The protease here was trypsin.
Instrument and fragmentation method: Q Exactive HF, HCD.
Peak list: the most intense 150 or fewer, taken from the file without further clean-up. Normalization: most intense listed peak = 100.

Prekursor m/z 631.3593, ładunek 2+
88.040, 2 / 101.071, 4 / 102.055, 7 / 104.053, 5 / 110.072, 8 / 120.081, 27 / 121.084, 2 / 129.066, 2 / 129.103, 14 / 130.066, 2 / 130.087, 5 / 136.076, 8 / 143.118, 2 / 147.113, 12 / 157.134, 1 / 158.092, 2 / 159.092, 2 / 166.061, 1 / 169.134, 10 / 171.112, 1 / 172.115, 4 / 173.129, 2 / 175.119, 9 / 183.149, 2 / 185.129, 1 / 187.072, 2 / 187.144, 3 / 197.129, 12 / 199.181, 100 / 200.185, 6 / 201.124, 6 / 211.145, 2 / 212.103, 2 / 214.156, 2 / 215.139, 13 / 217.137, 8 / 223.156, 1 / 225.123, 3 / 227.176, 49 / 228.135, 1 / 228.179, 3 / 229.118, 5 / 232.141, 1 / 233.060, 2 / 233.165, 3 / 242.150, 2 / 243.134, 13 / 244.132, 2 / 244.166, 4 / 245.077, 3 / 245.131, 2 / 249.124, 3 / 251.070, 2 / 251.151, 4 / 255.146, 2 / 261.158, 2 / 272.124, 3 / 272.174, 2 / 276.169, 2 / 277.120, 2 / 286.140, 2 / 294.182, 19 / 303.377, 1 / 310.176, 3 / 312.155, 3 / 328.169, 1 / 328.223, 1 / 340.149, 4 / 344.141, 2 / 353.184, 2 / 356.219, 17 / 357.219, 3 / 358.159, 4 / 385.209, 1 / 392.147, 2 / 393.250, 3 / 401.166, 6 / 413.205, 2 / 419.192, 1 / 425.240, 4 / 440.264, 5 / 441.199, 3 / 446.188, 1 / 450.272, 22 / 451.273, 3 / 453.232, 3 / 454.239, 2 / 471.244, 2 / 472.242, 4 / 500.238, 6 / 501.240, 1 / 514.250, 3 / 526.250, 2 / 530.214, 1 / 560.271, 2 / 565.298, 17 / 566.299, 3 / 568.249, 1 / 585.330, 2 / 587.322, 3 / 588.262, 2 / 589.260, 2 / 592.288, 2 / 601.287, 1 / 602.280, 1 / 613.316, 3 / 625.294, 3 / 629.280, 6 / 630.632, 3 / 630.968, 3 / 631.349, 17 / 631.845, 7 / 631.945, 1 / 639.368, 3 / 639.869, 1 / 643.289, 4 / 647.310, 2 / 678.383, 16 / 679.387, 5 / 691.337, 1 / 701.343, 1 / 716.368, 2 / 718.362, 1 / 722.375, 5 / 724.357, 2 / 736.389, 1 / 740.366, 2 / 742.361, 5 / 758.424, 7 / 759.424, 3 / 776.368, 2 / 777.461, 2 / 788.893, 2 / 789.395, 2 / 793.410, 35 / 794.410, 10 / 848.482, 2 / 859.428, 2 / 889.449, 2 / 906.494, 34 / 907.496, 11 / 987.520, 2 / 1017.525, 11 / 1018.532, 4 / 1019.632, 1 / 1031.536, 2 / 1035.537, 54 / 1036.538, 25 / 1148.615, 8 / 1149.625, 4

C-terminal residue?
Residue: lysine (K).

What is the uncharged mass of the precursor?
1260.704 Da = 2 × (m/z − 1.00728).

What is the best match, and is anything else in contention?
LLEIDIDGVFK, 99%

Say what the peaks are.
88.040 (imm D), 102.055 (imm E), 120.081 (imm F), 121.084 (imm F M+1), 129.103 (y1-H2O), 130.087 (y1-NH3), 147.113 (y1), 199.181 (a2), 200.185 (a2 M+1), 201.124 (int ID-CO), 215.139 (int LE-CO), 225.123 (int LE-H2O), 227.176 (b2), 228.179 (b2 M+1), 229.118 (int ID), 243.134 (int LE), 272.124 (int DGV), 276.169 (y2-H2O), 286.140 (int IDG), 294.182 (y2), 328.223 (a3), 340.149 (int EID-H2O), 356.219 (b3), 357.219 (b3 M+1), 358.159 (int EID), 385.209 (int IDGV), 393.250 (y3), 401.166 (int DIDG), 419.192 (int DGVF), 450.272 (y4), 451.273 (y4 M+1), 471.244 (int LEID), 565.298 (y5), 566.299 (y5 M+1), 678.383 (y6), 679.387 (y6 M+1), 793.410 (y7), 794.410 (y7 M+1), 906.494 (y8), 907.496 (y8 M+1), 1017.525 (y9-H2O), 1018.532 (y9-H2O M+1), 1035.537 (y9), 1036.538 (y9 M+1), 1148.615 (y10), 1149.625 (y10 M+1)

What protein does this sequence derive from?
DNA polymerase alpha catalytic subunit (POLA1, P09884), residues 1035 to 1045.

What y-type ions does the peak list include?
y1, y2, y3, y4, y5, y6, y7, y8, y9 and y10.

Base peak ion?
The peak at m/z 199.181 is the ion a2, which here means the first 2 residues (LL), charge 1+, minus CO.

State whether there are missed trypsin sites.
Zero missed sites.